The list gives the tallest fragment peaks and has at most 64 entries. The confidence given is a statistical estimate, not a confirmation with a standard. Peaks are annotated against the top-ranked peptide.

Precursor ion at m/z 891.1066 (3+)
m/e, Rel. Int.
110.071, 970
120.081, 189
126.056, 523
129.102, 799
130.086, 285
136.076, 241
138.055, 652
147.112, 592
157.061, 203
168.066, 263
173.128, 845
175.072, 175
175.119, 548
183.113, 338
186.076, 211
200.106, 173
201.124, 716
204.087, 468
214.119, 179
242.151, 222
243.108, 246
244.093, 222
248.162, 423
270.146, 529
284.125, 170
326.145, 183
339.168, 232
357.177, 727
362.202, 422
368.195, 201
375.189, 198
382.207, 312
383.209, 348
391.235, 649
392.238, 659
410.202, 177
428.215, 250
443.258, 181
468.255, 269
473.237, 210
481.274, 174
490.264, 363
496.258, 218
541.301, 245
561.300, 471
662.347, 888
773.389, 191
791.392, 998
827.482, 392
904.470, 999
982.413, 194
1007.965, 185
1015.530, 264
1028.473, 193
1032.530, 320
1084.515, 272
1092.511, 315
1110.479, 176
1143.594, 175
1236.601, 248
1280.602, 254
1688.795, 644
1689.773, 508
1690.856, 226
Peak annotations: 147.112 is y(1) +K, 248.162 is y(2) +T, 362.202 is y(3) +N, 490.264 is y(4) +Q, 561.300 is y(5) +A, 662.347 is y(6) +T, 791.392 is y(7) +E, 904.470 is y(8) +L, 1032.530 is y(9) +Q, 1688.795 is y(15), 1092.511 is y(20)++, 201.124 is b(2) +LS, 375.189 is b(4) +SS, 129.102 is y(1)-H2O, 130.086 is y(1)-NH3, 473.237 is y(4)-NH3, 773.389 is y(7)-H2O, 183.113 is b(2)-H2O, 270.146 is b(3)-H2O, 357.177 is b(4)-H2O, 541.301 is b(6)-H2O, 173.128 is a(2), 157.061 is internal SS-H2O, 175.072 is internal SS, 242.151 is internal QL, 243.108 is internal NQ, 284.125 is internal PDA, 326.145 is internal STH, 110.071 is immonium H
Top hit: LSSSLAVSTHPDAMNQQLETAQNTK
Estimated probability: 99%
Precursor error: +2.3 ppm
Explained intensity: 57%
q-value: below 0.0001
Protein: Dystonin (DST, G1T6S4)
Position in protein: 2718-2742
Species: Oryctolagus cuniculus

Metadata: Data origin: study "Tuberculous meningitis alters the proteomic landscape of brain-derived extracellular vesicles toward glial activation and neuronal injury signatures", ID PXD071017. Species sampled: Oryctolagus cuniculus. Sample conditions: material: brain-derived extracellular vesicles. The peptides come from proteins digested with trypsin. Instrument | Orbitrap Exploris 240.